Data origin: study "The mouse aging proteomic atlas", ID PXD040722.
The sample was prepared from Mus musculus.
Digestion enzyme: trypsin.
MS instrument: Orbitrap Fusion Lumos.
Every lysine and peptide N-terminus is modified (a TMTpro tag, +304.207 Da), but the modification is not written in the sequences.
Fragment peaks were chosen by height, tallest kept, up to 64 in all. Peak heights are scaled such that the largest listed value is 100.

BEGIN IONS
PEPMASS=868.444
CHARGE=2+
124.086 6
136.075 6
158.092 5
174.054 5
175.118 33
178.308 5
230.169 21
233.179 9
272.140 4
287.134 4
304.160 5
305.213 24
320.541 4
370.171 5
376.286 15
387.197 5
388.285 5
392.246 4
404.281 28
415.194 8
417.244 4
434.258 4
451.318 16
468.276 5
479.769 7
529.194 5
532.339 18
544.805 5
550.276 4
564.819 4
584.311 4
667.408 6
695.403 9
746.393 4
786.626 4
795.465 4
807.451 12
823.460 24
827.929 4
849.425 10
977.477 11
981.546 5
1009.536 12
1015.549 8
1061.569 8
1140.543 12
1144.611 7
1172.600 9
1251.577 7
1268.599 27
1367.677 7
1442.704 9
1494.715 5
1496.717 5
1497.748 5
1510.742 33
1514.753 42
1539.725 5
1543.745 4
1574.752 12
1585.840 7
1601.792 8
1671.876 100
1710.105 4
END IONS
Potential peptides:
1) VQYQWYLM[+15.9949]ER (confidence 0.98)
Calculated mass: 1734.8724 Da
Explained intensity: 40%
Backbone bonds with an ion: 8 of 9
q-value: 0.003
Protein: NADH dehydrogenase [ubiquinone] 1 alpha subcomplex subunit 1 (Ndufa1, O35683)
Residues the ladder does not order: L7-M8
Peaks accounted for:
ion	m/z
y1	175.118
y2	304.160
b1	404.281
b2	532.339
b3	695.403
b4	823.460
b5	1009.536
b6	1172.600
y1-17	158.092
y2-17	287.134
y3-64	387.197
y6-64	849.425
y7-64	977.477
y8-64	1140.543
y9-64	1268.599
b9-18	1543.745
a1	376.286
a3	667.408
a4	795.465
a5	981.546
a6	1144.611
imm(Y)	136.075
intact tag	305.213